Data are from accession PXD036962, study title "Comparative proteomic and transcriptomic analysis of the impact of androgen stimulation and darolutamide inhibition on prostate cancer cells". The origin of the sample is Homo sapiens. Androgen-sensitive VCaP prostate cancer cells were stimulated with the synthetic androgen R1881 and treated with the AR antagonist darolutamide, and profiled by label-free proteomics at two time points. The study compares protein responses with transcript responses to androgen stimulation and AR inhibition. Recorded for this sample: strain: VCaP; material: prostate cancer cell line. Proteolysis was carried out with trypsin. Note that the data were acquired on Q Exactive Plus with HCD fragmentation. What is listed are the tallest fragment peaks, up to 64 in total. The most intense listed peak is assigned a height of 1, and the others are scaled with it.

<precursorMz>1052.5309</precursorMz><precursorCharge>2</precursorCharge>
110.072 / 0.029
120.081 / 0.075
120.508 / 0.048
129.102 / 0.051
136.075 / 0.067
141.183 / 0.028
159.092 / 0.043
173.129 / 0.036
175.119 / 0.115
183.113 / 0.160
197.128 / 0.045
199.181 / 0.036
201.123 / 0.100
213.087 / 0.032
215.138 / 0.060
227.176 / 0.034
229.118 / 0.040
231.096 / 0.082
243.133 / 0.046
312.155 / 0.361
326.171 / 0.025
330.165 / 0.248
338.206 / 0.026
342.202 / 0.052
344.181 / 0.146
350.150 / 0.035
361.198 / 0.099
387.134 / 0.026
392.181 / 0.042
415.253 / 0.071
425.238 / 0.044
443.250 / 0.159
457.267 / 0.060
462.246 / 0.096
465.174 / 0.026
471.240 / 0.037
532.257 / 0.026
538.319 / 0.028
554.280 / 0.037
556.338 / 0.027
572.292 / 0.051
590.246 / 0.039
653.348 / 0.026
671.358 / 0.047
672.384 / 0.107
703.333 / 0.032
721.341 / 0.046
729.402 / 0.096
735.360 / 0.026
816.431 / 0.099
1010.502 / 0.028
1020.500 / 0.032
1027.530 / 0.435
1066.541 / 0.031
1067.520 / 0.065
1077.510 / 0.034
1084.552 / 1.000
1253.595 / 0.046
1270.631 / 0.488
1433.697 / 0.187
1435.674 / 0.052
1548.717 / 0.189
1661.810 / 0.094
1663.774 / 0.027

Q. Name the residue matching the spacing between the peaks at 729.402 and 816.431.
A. The separation is 87.029, consistent with serine (S) at residue mass 87.032.

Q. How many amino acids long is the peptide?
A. Residue count: 18.

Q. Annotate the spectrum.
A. {"175.12": "y1 +R", "361.20": "y2 +W", "462.25": "y3 +T", "672.38": "y5 +PL", "729.40": "y6 +G", "816.43": "y7 +S", "1027.53": "y9 +PN", "1084.55": "y10 +G", "1270.63": "y11 +W", "1433.70": "y12 +Y", "1548.72": "y13 +D", "1661.81": "y14 +L", "201.12": "b2 +VT", "330.17": "b3 +E", "443.25": "b4 +I", "556.34": "b5 +L", "671.36": "b6 +D", "1020.50": "b8 +YW", "1010.50": "y9-NH3", "1066.54": "y10-H2O", "1067.52": "y10-NH3", "1253.60": "y11-NH3", "183.11": "b2-H2O", "312.16": "b3-H2O", "425.24": "b4-H2O", "538.32": "b5-H2O", "653.35": "b6-H2O", "173.13": "a2", "415.25": "a4", "197.13": "int. LT-H2O", "199.18": "int. IL-CO", "213.09": "int. TE-H2O", "215.14": "int. LT", "227.18": "int. IL", "229.12": "int. LD", "231.10": "int. TE", "243.13": "int. EI", "326.17": "int. TEI-H2O", "342.20": "int. ILD", "344.18": "int. TEI", "350.15": "int. YW", "392.18": "int. LDY", "457.27": "int. TEIL", "465.17": "int. DYW", "136.08": "immonium Y", "159.09": "immonium W"}

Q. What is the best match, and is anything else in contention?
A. VTEILDYWGPNSGPLTWR, 0.99

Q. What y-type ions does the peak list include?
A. y1, y2, y3, y5, y6, y7, y9, y10, y11, y12, y13 and y14.

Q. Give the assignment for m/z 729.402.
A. It is y6 at m/z 729.402: the last 6 residues (GPLTWR), charge 1+.

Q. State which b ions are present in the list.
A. b2, b3, b4, b5, b6 and b8.